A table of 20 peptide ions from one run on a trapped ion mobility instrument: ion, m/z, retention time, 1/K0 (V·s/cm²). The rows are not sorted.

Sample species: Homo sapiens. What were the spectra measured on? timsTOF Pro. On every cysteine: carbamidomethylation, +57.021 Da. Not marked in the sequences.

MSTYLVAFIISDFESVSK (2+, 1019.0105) RT 110.5 min; 1/K0 = 1.200
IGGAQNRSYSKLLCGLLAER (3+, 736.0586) RT 63.3 min; 1/K0 = 0.986
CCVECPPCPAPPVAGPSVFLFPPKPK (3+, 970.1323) RT 77.9 min; 1/K0 = 1.005
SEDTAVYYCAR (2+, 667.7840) RT 33.0 min; 1/K0 = 0.932
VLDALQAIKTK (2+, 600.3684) RT 47.2 min; 1/K0 = 0.962
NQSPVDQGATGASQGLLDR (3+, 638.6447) RT 46.4 min; 1/K0 = 0.931
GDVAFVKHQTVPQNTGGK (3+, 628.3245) RT 27.6 min; 1/K0 = 0.873
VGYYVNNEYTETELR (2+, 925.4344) RT 53.5 min; 1/K0 = 1.103
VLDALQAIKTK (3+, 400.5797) RT 47.2 min; 1/K0 = 0.759
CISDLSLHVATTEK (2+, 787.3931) RT 47.6 min; 1/K0 = 1.047
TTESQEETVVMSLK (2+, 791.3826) RT 52.4 min; 1/K0 = 1.033
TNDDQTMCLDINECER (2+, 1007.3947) RT 49.3 min; 1/K0 = 1.136
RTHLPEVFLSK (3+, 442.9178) RT 40.3 min; 1/K0 = 0.765
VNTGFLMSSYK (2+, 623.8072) RT 53.7 min; 1/K0 = 0.920
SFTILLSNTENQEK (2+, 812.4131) RT 60.7 min; 1/K0 = 1.047
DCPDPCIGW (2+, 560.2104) RT 66.2 min; 1/K0 = 0.822
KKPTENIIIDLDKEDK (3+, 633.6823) RT 38.8 min; 1/K0 = 0.892
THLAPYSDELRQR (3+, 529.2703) RT 30.8 min; 1/K0 = 0.841
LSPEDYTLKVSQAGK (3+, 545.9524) RT 47.5 min; 1/K0 = 0.824
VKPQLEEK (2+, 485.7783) RT 13.4 min; 1/K0 = 0.830